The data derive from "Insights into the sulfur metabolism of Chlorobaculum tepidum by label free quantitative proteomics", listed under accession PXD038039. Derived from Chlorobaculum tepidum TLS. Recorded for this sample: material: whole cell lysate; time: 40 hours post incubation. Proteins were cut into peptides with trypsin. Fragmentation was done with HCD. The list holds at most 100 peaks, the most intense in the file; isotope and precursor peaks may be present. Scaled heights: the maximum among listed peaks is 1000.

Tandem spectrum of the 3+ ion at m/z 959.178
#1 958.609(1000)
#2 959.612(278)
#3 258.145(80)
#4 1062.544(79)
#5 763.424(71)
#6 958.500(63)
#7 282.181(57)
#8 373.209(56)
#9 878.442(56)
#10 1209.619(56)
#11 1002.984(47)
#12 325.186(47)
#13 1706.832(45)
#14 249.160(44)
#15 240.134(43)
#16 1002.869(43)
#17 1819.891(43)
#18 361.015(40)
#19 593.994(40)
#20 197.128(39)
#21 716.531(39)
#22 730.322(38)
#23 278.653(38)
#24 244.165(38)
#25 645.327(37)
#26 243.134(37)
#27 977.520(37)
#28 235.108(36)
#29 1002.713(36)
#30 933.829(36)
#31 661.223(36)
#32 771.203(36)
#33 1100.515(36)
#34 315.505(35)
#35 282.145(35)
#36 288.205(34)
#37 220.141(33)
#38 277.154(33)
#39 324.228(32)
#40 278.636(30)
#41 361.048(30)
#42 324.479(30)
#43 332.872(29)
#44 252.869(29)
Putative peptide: LKPAIEAYAVLDDEEKIVDLSSSIEK, 60%; else other, 40%
What each peak is: [(197.128, "b4-NH3^2"), (258.145, "y2-H2O"), (282.181, "PAI internal"), (373.209, "y7-H2O^2"), (645.327, "PAIEAY internal"), (763.424, "y7"), (878.442, "y8"), (977.520, "y9"), (1706.832, "y15"), (1819.891, "y16")]